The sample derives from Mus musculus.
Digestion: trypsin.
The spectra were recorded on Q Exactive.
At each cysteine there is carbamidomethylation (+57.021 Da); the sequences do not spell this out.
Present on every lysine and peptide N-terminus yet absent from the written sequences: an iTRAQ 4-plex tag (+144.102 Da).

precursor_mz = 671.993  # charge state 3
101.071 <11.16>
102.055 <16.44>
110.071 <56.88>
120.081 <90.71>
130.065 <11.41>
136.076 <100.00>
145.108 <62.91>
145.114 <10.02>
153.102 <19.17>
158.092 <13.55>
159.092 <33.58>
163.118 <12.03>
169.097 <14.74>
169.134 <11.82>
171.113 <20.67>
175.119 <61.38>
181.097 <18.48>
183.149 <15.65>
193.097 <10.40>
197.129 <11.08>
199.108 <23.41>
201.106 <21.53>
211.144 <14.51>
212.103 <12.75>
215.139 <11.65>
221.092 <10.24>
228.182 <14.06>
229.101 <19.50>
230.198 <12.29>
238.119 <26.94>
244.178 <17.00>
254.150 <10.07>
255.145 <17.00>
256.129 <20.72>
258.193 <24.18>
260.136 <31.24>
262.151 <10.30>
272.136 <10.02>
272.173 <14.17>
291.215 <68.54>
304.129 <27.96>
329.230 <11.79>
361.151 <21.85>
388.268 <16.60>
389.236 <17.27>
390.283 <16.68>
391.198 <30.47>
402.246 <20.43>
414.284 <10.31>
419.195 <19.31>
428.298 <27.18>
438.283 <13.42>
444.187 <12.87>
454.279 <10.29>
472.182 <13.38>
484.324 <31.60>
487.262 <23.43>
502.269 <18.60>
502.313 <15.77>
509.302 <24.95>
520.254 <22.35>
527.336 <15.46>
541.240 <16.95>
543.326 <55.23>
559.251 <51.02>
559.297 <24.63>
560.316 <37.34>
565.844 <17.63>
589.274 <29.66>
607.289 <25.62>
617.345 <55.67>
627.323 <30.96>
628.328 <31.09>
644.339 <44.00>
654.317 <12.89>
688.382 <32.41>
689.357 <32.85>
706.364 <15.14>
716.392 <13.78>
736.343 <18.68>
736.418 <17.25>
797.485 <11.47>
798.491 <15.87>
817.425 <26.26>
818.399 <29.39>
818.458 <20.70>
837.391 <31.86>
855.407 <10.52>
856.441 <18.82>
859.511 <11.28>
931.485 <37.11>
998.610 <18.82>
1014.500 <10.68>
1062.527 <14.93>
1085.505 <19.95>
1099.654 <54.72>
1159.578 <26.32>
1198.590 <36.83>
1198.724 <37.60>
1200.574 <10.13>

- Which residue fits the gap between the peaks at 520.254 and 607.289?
  The distance between the peaks is 87.035, which fits the residue mass of serine (S), 87.032.

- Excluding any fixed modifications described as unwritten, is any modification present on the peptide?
  None to report.

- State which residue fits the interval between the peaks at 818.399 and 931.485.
  Subtraction gives 113.086, which matches the residue mass of leucine or isoleucine (L/I) (113.084).

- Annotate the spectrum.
  175.119 y1+ +R, 402.246 y3+ +LN, 560.316 y5+ +GT, 689.357 y6+ +E, 818.399 y7+ +E, 931.485 y8+ +L, 1062.527 y9+ +M, 1159.578 y10+ +P, 260.136 b1+ +D, 520.254 b3+ +PY, 607.289 b4+ +S, 855.407 b6+ +FT, 158.092 y1-NH3+, 272.136 y2-NH3+, 589.274 b4-H2O+, 736.343 b5-H2O+, 837.391 b6-H2O+, 102.055 immonium E, 120.081 immonium F, 136.076 immonium Y, 145.108 whole tag

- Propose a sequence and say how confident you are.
  DPYSFTPMLEEGTLNR - firm

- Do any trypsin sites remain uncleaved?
  No missed cleavages.

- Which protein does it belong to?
  Pyridine nucleotide-disulfide oxidoreductase domain-containing protein 2 (Pyroxd2, Q3U4I7), residues 115 to 130.

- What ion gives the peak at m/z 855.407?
  The annotation at m/z 855.407 is b6+, which stands for the first 6 residues (DPYSFT), charge 1+.